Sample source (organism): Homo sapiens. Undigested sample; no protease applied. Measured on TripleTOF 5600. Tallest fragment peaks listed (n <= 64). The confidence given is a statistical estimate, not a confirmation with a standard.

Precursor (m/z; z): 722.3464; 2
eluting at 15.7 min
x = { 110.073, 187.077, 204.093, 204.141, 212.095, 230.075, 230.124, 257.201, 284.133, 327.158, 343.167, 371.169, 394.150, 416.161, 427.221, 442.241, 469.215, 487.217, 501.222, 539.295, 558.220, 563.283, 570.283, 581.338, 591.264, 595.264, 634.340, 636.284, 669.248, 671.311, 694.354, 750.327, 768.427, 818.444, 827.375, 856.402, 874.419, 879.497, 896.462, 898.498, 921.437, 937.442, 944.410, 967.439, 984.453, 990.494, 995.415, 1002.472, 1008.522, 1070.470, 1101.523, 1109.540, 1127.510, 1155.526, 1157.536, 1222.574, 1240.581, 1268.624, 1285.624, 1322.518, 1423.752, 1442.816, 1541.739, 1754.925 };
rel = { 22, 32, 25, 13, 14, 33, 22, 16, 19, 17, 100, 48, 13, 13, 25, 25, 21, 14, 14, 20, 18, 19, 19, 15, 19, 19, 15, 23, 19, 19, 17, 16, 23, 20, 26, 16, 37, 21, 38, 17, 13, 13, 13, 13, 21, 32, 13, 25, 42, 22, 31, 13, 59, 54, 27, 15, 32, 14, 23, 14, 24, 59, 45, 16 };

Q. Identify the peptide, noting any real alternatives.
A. {"NDIVQGAEDQGIQG": "very strong"}

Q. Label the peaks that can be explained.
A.
y2-NH3 187.077
y2 204.093
b2 230.075
b3 343.167
b4 442.241
b5 570.283
b8 827.375
y9-H2O 856.402
y9 874.419
y10-H2O 984.453
y10 1002.472
b10 1070.470
y11 1101.523
b11 1127.510
b12-H2O 1222.574
b12 1240.581

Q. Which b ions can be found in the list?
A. b2, b3, b4, b5, b8, b10, b11 and b12.

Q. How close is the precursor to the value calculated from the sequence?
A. The m/z calculates to 722.3392, so the error is +10.0 ppm.